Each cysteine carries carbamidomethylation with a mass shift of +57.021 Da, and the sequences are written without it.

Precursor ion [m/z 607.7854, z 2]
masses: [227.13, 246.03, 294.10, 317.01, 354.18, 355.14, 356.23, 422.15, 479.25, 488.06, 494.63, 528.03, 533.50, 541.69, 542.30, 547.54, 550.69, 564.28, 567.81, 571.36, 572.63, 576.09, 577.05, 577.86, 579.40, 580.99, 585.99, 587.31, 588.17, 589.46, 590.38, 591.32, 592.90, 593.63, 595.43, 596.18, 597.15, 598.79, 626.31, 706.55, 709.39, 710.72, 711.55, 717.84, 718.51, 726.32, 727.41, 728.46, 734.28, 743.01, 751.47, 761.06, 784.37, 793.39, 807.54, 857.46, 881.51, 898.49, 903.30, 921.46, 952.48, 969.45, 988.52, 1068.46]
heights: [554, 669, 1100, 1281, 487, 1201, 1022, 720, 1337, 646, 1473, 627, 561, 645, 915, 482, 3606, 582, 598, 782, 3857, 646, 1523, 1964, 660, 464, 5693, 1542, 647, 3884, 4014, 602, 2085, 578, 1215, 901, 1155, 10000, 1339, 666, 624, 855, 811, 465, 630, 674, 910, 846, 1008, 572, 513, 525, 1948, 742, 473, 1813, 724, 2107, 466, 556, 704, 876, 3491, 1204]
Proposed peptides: {"(carb)-AMANGTFGQFK": "90%"}
Mods: carbamylation on the N-terminus
Molecular formula: C53H79N15O16S
Calculated mass: 1213.5550 Da
Mass error: +1.0 ppm
Explained intensity: 38%
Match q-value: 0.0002
Source protein: Probable NADH-dependent butanol dehydrogenase 1 (yugJ, O05239)
Organism: Bacillus subtilis
Order not shown by the fragments: none
Identified fragments:
- 246.03: b2
- 294.10: y2
- 317.01: b3
- 355.14: y6-H2O++
- 422.15: y3
- 479.25: y4
- 488.06: b5
- 550.69: y10++
- 571.36: b6-H2O
- 598.79: precursor-H2O++
- 626.31: y5
- 709.39: y6-H2O
- 727.41: y6
- 784.37: y7
- 793.39: b8
- 898.49: y8
- 903.30: b9-H2O
- 921.46: b9
- 952.48: y9-NH3
- 969.45: y9
- 1068.46: b10

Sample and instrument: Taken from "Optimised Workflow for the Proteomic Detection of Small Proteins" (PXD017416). The sample under study is from Bacillus subtilis subsp. subtilis str. 168. Conditions of this sample: strain: 168 trp+; material: cells; extract: Lys-C digest; method: LTQ Orbitrap Elite, CID. The method of fragmentation was CID. Low-resolution MS/MS; allow 0.5 m/z on fragment masses.